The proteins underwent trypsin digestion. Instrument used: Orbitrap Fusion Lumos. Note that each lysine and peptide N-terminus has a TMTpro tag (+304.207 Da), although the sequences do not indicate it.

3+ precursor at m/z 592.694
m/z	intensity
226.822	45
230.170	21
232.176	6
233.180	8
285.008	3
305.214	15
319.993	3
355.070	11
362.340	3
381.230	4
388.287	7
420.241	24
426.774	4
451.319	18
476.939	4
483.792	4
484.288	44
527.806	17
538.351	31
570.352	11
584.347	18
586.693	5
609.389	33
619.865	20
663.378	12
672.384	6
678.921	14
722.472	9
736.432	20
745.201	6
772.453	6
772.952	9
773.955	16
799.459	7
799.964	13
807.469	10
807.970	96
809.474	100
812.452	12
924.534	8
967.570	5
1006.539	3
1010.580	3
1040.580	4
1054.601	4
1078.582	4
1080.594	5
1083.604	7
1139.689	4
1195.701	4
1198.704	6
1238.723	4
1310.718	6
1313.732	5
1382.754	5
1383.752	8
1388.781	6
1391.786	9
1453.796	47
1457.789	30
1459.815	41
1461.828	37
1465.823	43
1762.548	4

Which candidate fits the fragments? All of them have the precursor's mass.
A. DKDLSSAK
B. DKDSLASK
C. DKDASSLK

B (DKDSLASK). b and y ions matched in the spectrum: 10 for A, 16 for B and 8 for C.

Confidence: 0.99
Ions assigned:
- 451.319: y1
- 538.351: y2
- 609.389: y3
- 722.472: y4
- 924.534: y6
- 678.921: y7^2
- 420.241: b1
- 426.774: b2^2
- 967.570: b3
- 484.288: b3^2
- 1054.601: b4
- 527.806: b4^2
- 584.347: b5^2
- 1238.723: b6
- 619.865: b6^2
- 663.378: b7^2
- 586.693: precursor-H2O^3
- 305.214: intact tag